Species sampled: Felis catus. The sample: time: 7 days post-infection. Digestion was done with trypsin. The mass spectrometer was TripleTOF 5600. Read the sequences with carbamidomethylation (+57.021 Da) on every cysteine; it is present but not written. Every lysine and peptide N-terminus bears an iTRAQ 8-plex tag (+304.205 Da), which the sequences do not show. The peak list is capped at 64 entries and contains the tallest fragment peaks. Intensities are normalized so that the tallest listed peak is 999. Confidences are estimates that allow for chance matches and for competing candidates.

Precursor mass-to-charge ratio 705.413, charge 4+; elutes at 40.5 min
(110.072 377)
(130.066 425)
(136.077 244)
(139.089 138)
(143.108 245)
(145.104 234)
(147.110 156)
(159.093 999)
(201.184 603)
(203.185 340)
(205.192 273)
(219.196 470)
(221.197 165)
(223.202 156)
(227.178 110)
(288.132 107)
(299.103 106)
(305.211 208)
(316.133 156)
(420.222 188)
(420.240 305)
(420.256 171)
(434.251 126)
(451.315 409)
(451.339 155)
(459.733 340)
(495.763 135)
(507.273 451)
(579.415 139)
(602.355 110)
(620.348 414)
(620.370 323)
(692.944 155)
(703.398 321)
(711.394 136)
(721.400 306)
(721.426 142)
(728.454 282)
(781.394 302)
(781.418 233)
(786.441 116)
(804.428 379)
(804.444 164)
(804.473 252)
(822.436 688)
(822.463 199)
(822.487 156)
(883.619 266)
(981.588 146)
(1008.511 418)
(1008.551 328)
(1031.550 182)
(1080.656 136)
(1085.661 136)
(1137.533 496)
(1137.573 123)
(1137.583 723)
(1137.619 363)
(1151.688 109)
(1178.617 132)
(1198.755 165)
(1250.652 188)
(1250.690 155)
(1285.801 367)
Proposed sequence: DSITTWEILAVSLSDKK 99%
Modified residues: only the fixed ones
Formula: C106[13C]21H212N29[15N]3O38
Share of listed intensity explained: 35%
Cleavages seen: 15 of 16
Source protein: Complement C3 (C3, Q2UVX4)
Order taken from the database: S14-D15
Fragment annotation:
imm W	159.093
cleaved tag	305.211
b1	420.240
y1	451.315
b2	507.273
b3-H2O	602.355
b3	620.348
y7^2+	692.944
b4-H2O	703.398
b4	721.400
y8^2+	728.454
b5-H2O	804.444
b5	822.463
y2	883.619
b6	1008.511
y4	1085.661
b7	1137.573
y5	1198.755
b8	1250.652
y6	1285.801